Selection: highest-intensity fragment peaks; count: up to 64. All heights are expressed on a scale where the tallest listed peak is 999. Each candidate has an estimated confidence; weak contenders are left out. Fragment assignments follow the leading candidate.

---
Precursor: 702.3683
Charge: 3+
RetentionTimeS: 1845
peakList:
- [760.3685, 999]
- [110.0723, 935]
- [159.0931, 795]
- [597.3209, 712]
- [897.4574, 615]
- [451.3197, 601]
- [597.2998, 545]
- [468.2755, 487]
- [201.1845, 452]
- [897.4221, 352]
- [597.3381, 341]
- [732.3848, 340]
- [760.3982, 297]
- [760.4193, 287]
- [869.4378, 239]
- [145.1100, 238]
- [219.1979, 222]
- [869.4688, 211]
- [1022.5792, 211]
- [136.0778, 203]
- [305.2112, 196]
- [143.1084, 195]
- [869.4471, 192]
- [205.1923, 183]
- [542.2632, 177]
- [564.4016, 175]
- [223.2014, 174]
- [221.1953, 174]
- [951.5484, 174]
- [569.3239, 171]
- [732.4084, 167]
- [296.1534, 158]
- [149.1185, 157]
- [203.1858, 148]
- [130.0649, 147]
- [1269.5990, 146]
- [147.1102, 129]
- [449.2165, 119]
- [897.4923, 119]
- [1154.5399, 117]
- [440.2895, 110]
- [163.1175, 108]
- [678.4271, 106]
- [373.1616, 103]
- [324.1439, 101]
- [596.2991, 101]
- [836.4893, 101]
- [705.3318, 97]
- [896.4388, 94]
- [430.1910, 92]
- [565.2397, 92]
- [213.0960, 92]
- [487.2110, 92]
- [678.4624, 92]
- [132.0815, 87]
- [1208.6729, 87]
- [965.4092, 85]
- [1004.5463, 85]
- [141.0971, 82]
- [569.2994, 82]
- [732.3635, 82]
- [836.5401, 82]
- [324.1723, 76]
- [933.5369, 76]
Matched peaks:
451.3197  y(1)
564.4016  y(2)
951.5484  y(6)
1022.5792  y(7)
1208.6729  y(8)
468.2755  b(1)
597.3209  b(2)
760.3685  b(3)
897.4574  b(4)
449.2165  b(4)^2
542.2632  b(5)^2
1154.5399  b(6)
1269.5990  b(7)
933.5369  y(6)-H2O
705.3318  b(9)-H2O^2
440.2895  a(1)
569.3239  a(2)
732.3848  a(3)
869.4471  a(4)
296.1534  int. HW-CO
324.1439  int. HW
487.2110  int. YHW
110.0723  imm(H)
136.0778  imm(Y)
159.0931  imm(W)
305.2112  tag ion
Possible sequences:
1. [iTRAQ8plex]-YEYHWADGTNIK[iTRAQ8plex] | 99%
Modified residues: an iTRAQ 8-plex tag on the N-terminus and an iTRAQ 8-plex tag on K12 | Formula: C83[13C]14H141N23[15N]2O27 | Precursor error: -0.4 ppm | Explained intensity: 56% | Backbone bonds with an ion: 9 of 11 | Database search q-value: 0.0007 | Protein: MOB kinase activator 1B (MOB1B, A0ABI7X7R4) | Residues: 107-118

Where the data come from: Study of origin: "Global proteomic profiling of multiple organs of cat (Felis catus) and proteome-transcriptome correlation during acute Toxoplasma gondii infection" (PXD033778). Organism(s): Felis catus. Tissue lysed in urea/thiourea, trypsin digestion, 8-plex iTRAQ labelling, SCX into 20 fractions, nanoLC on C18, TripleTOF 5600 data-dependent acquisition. The sample: time: 7 days post-infection. Digestion was done with trypsin. Analysis was carried out on TripleTOF 5600.